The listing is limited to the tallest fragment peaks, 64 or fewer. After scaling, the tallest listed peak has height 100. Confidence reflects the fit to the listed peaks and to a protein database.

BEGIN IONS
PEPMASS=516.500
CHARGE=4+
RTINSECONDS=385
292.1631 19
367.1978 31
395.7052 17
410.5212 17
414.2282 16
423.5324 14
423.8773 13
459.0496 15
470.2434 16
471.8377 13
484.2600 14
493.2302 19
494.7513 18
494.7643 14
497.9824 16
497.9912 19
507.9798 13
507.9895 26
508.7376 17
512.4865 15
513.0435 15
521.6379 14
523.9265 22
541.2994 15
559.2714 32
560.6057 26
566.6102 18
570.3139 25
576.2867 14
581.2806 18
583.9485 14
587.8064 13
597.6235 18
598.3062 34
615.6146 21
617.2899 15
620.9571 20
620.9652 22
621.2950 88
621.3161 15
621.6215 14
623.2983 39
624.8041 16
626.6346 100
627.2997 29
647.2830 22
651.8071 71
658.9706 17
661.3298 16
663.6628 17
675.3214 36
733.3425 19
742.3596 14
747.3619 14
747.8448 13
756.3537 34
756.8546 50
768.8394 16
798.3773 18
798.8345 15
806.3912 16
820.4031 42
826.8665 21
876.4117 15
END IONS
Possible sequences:
1. GQQRQYGQERSQSYKGY (confidence 0.99)
PTMs: none | Formula: C87H131N29O30 | Calculated monoisotopic mass: 2061.9617 Da | Share of listed intensity explained: 30% | Bonds covered: 10 of 16 | Observed mass: 2061.971 Da | Order not shown by the fragments: G1-Q2, R10-Q12, S13-Y14, K15-Y17
Ion assignments:
367.1978	y3
470.2434	b4
494.7513	y8^2+
559.2714	y9^2+
570.3139	a5
576.2867	internal-QRQY
581.2806	b5-NH3
583.9485	y14^3+
598.3062	b5
617.2899	y5
623.2983	y10^2+
626.6346	y15^3+
651.8071	y11^2+
733.3425	y12^2+

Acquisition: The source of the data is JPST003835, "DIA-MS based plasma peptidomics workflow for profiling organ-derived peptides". The sample material stems from Mus musculus. Experimental condition: material: muscle; extract: endogenous peptide extract. Which protease was used? None; the peptides were measured undigested. The instrument used was timsTOF HT.